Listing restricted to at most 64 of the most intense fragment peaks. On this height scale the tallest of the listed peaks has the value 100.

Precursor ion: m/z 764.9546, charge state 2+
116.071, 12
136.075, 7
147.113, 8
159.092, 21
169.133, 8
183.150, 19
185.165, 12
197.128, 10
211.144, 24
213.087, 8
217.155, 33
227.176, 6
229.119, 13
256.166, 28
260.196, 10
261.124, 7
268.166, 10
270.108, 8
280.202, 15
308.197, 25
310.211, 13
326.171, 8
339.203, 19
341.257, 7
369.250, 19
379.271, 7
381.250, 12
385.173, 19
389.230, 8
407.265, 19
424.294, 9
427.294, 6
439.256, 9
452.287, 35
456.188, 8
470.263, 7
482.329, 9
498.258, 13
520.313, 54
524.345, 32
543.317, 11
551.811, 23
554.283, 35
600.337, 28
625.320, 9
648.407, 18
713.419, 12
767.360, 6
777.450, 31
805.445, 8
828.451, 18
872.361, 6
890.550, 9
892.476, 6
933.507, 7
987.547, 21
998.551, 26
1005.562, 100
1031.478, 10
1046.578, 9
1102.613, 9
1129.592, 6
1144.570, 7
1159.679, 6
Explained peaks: 217.155 -> y2; 427.294 -> y4; 524.345 -> y5; 211.144 -> b2; 310.211 -> b3; 381.250 -> b4; 452.287 -> b5; 648.407 -> b7; 777.450 -> b8; 1005.562 -> b10; 1102.613 -> b11; 987.547 -> b10-H2O; 183.150 -> a2; 424.294 -> a5; 268.166 -> internal-PVA; 308.197 -> internal-PPI; 326.171 -> internal-PVE; 339.203 -> internal-PVAA; 407.265 -> internal-PPIV; 439.256 -> internal-PVEI; 554.283 -> internal-PVEID
Best candidate: LPVAAPVEIDPPIVV, 98%
Modified residues: none | Bond coverage: 9 of 14 | Protein: KH type-2 domain-containing protein (LOC101257282, A0A3Q7HBR5) | Protein positions: 225-239 | Taxon: Solanum lycopersicum | Measured neutral mass: 1527.895 Da | Stretches of unproven order: L1-P2, P6-V7, I9-D10, P12-I13

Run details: Organism of origin: Solanum lycopersicum. Experimental condition: strain: Micro-Tom; material: stamens from 10 mm floral buds. The peptides result from digestion with trypsin. The spectra were recorded on Q Exactive.